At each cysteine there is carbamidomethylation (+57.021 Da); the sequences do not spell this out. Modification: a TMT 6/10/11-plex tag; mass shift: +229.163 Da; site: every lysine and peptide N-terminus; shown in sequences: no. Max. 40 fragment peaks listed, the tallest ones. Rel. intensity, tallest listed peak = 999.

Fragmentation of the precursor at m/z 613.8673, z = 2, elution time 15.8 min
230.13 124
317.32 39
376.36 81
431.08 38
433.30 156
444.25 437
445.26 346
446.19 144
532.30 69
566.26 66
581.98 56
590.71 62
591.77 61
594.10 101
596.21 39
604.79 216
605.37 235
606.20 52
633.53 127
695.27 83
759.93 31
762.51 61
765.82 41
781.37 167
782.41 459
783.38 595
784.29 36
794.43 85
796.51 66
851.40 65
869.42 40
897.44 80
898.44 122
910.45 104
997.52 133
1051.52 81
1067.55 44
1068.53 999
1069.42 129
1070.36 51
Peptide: SNYTVGK
Probability: 0.99
Modified residues: only the fixed ones; Theoretical neutral mass: 1225.7072 Da; Explained intensity: 21%; From protein: L-asparaginase 2 (ansB, P00805); Species: Escherichia coli; Measured neutral mass: 1225.720 Da
Marked peaks:
- y1, 376.36
- b2, 431.08
- y2, 433.30
- y3, 532.30
- a3, 566.26
- b3, 594.10
- precursor-18^2+, 604.79
- y4, 633.53
- b4, 695.27
- b5, 794.43
- y5, 796.51
- b6, 851.40
- y6, 910.45

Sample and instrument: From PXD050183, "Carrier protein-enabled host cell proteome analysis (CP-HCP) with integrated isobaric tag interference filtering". Sample origin: Escherichia coli. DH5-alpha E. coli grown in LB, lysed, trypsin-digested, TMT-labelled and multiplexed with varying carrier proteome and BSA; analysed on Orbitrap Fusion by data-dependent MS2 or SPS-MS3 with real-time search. The sample: strain: DH5-alpha; material: cell lysate digest; medium: LB broth. The proteins had been digested by trypsin. Instrument: Orbitrap Fusion, CID. MS2 resolution: low (0.5 m/z tolerance).